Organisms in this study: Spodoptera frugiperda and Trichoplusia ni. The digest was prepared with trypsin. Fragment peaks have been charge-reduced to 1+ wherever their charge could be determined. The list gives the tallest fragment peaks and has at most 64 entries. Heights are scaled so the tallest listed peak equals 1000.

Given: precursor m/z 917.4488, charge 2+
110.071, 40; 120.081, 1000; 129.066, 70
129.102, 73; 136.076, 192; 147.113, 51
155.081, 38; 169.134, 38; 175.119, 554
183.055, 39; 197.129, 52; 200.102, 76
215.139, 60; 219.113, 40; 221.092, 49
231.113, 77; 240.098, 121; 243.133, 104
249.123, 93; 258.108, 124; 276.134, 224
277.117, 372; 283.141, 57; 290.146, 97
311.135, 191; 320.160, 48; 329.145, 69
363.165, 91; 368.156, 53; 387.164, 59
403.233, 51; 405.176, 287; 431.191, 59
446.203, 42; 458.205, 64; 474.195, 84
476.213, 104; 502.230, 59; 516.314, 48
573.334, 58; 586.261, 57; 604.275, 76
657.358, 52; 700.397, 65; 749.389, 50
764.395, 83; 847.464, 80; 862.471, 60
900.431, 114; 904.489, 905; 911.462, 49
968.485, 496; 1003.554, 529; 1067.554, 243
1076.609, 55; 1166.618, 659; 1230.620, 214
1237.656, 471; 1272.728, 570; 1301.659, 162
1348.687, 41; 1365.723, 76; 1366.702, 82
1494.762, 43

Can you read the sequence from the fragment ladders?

With m/z 917.4488 and charge 2+, the precursor has a neutral mass of 1832.883 Da.

The y series goes from the C-terminus, and its starting value is water plus a proton (19.018):
y1 175.119: +156.101 = R
y2 290.146: +115.027 = D
y3 403.233: +113.087 = L/I
y4 516.314: +113.081 = L/I
y6 764.395: +248.081 = tentatively M(+15.99) + T, order unknown
y7 911.462: +147.067 = F
y8 968.485: +57.023 = G
y9 1067.554: +99.069 = V
y10 1230.620: +163.066 = Y
y11 1301.659: +71.039 = A
What remains between the final y ion and the whole peptide (MH+)? 532.23 = a gap that this step does not resolve

b series, N-terminal residue first, counted from a proton (1.007):
b? 129.066: +128.059 = tentatively Q, or A + G, order unknown
b? 276.134: +147.068 = F
b? 405.176: +129.042 = E
b? 604.275: +199.099 = tentatively A + Q, order unknown

The complement of y 1301.659 lies 128.06 from b 405.176: Q

Partial sequence: <128.059>FEQAYVGF<248.081>LLDR. I and L are not distinguished.

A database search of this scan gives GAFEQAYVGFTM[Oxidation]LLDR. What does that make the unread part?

GA weighs 128.059, for the gap of 128.059.
TM[Oxidation] weighs 248.083, for the gap of 248.081.
Calculated mass 1832.877 Da; observed 1832.883 Da.

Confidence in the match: very strong
Explained peaks: Imm-F (120.081), y8-64 (904.489), y10-64 (1166.618), y1 (175.119), y9-64 (1003.554), y8 (968.485), y11-64 (1237.656), b4 (405.176), y9 (1067.554), b3 (276.134), y10 (1230.620), Imm-Y (136.076), internal EQA-18 (311.135), y11 (1301.659), internal AFEQ (476.213), y2 (290.146), internal QAY (363.165), y6 (764.395), y7-64 (847.464), b6 (604.275), y12-64 (1365.723), b2 (129.066), internal EQA (329.145), y6-64 (700.397), b4-18 (387.164), b6-18 (586.261), y3 (403.233), y7 (911.462), internal YVG (320.160), y4 (516.314), y13-64 (1494.762)